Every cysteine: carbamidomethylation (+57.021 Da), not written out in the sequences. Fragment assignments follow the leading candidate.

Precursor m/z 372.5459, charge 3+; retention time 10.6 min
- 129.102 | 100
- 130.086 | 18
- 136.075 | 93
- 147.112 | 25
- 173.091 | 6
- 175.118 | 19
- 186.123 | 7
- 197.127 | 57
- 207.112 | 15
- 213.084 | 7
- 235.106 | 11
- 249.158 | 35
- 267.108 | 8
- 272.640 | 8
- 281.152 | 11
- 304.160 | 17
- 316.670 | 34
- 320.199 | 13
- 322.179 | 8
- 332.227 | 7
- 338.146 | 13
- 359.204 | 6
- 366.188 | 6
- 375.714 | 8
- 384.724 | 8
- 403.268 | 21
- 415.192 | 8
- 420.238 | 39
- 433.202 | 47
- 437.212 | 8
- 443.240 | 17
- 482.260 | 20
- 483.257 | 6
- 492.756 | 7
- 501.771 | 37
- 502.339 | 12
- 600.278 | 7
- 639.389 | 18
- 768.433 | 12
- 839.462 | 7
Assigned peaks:
- y1 +K, 147.112
- y3 +GK, 332.227
- y4 +A, 403.268
- y5 +V, 502.339
- y6 +H, 639.389
- y6 2+, 320.199
- y7 +E, 768.433
- y7 2+, 384.724
- y8 +A, 839.462
- y8 2+, 420.238
- y9 2+ +Y, 501.771
- y1-H2O, 129.102
- y1-NH3, 130.086
- y7-H2O 2+, 375.714
- a2, 249.158
- int. GK, 186.123
- int. YA-CO, 207.112
- int. YA, 235.106
- int. EH, 267.108
- int. AEH, 338.146
- int. AEHV, 437.212
- Imm-Y, 136.075
Likeliest peptide: LYAEHVAGKK
Probability correct: 99%
Chemical formula: C51H82N14O14 | Mass error: +2.1 ppm | Share of listed intensity explained: 64% | Backbone bonds with an ion: 8 of 9 | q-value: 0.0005 | Source protein: T-complex protein 1 subunit theta (cct-8, Q9N358) | Position in protein: 467-476 | Taxon: Caenorhabditis elegans | Neutral mass: 1114.616 Da | Order taken from the database: G8-K9

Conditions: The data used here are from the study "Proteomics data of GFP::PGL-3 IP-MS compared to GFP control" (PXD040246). Sample source (organism): Caenorhabditis elegans. Experimental condition: material: embryos; treatment: heat stress (26 °C); extract: GFP-Trap immunoprecipitation. Digested with trypsin. The fragmentation method was HCD, and the measurements were made on Orbitrap Exploris 480.